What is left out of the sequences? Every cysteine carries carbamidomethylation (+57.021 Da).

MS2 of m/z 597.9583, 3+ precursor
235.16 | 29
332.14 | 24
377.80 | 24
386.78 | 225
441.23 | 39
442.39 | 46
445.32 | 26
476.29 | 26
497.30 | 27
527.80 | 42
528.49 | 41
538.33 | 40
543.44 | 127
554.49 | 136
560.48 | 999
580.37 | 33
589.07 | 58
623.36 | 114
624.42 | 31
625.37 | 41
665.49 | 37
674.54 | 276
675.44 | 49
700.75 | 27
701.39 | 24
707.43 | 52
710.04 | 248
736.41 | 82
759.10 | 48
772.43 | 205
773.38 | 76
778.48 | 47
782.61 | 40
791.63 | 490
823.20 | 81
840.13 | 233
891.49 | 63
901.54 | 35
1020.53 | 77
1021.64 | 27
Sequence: LPYAFDALEPHFDKE
Probability correct: 0.99
Calculated mass: 1790.8516 Da; Share of listed intensity explained: 81%; Bond coverage: 11 of 14; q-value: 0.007; From protein: Superoxide dismutase [Mn/Fe] 1 (sodA, P0A0J1); Location: 8-22; Measured neutral mass: 1790.853 Da; Peptide ends: one end was not made by the enzyme; Stretches of unproven order: F5-D6, P10-H11, F12-D13
Peaks accounted for:
235.16 | 29 ?
332.14 | 24 ?
377.80 | 24 ?
386.78 | 225 y6++
441.23 | 39 ?
442.39 | 46 ?
445.32 | 26 b4
476.29 | 26 ?
497.30 | 27 ?
527.80 | 42 ?
528.49 | 41 ?
538.33 | 40 y4
543.44 | 127 y9++
554.49 | 136 y14-H2O+++
560.48 | 999 y14+++
580.37 | 33 ?
589.07 | 58 ?
623.36 | 114 ?
624.42 | 31 ?
625.37 | 41 ?
665.49 | 37 ?
674.54 | 276 y11++
675.44 | 49 ?
700.75 | 27 ?
701.39 | 24 ?
707.43 | 52 b6
710.04 | 248 y12++
736.41 | 82 ?
759.10 | 48 b13++
772.43 | 205 y6
773.38 | 76 y6 13C
778.48 | 47 b7
782.61 | 40 ?
791.63 | 490 y13++
823.20 | 81 b14++
840.13 | 233 y14++
891.49 | 63 b8
901.54 | 35 y7
1020.53 | 77 b9
1021.64 | 27 b9 13C

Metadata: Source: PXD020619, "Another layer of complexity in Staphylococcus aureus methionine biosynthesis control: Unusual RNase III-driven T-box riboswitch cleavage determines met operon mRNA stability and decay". Organism(s): Staphylococcus aureus subsp. aureus str. Newman. Experimental condition: strain: Newman; material: cells; medium: chemically defined medium without methionine; treatment: methionine addition after methionine deprivation; dose: 10 mM methionine. The protease here was trypsin. The fragment scans are low resolution (about ±0.5 m/z).